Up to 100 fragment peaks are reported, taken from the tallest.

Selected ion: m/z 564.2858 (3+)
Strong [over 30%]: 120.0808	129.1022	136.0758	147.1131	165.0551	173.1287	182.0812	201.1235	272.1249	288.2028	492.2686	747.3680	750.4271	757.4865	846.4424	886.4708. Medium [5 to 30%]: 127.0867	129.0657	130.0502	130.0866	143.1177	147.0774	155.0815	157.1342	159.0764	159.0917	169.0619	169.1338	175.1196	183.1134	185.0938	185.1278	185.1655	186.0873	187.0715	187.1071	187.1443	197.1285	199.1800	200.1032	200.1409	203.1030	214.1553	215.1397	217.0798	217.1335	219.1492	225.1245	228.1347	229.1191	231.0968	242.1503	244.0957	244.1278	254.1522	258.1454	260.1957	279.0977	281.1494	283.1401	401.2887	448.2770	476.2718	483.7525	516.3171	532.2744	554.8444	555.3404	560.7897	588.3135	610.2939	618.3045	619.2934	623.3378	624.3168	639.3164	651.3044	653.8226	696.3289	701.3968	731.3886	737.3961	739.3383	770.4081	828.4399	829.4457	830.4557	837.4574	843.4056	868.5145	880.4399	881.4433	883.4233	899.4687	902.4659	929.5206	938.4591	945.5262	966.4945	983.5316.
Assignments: 175.1196 [y1], 288.2028 [y2], 401.2887 [y3], 516.3171 [y4], 750.4271 [y6], 837.4574 [y7], 966.4945 [y8], 483.7525 [y8^2+], 532.2744 [y9^2+], 560.7897 [y10^2+], 618.3045 [y11^2+], 653.8226 [y12^2+], 272.1249 [b3], 244.1278 [a3]
Possible peptides:
  GDVIADGPESPHDILR, probability 99%
Calculated mass: 1689.8322 Da | Precursor mass error: +2.0 ppm | Intensity explained: 15% | Order not fixed by the main ion series: G1-V3, P11-H12

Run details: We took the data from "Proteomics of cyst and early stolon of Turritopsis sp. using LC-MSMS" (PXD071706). Recorded for this sample: organism: Turritopsis sp; material: early stolon; treatment: mechanical injury. Digestion: trypsin. Acquisition: HCD on LTQ Orbitrap.